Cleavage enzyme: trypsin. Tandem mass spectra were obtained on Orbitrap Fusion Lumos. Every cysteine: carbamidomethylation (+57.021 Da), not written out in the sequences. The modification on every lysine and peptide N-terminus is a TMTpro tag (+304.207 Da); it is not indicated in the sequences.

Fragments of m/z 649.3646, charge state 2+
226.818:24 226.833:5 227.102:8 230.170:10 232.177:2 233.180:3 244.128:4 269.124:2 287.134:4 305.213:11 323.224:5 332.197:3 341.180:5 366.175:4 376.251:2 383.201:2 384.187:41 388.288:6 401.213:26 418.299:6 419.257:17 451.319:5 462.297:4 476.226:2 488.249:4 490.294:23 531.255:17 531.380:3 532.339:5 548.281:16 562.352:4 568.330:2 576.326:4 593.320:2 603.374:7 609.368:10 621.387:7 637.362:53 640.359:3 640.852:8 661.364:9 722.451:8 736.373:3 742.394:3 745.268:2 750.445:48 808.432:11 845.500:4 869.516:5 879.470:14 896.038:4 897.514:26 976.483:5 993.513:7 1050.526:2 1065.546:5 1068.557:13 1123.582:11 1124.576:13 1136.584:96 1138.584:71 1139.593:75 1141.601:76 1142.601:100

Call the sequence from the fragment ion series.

The neutral mass calculated from the precursor m/z 649.3646 and charge 2+ is 1296.715 Da.

y ladder from the C-terminus, baseline water + proton = 19.018:
y? 401.213: +382.195 = a stretch of undetermined residues
y? 548.281: +147.068 = F
y? 661.364: +113.083 = L/I
y? 808.432: +147.068 = F
y? 879.470: +71.038 = A
From: last y ion; to: whole peptide (MH+); difference: 418.25 = N with the terminal +304.21

In the b series, reading runs from the N-terminus and begins at a proton (1.007):
b1 419.257: +418.250 = N with the terminal +304.21
b2 490.294: +71.037 = A
b3 637.362: +147.068 = F
b4 750.445: +113.083 = L/I
b5 897.514: +147.069 = F
End of the b ladder to MH+ - H2O: 382.20 = a stretch of undetermined residues

Partial sequence: NAFLF<382.195>. L = Leu or Ile.

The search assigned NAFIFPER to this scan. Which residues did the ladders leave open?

Gap 382.195 -> PER (382.196)
Whole peptide: calculated 1296.715 Da, measured 1296.715.

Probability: 99%
Peak assignments: 287.134 y2-NH3; 305.213 intact tag; 332.197 internal AFI; 383.201 y3-H2O; 384.187 y3-NH3; 401.213 y3; 419.257 b1; 462.297 a2; 490.294 b2; 531.255 y4-NH3; 548.281 y4; 609.368 a3; 637.362 b3; 640.359 parent-H2O++; 640.852 parent-NH3++; 661.364 y5; 722.451 a4; 750.445 b4; 808.432 y6; 869.516 a5; 879.470 y7; 897.514 b5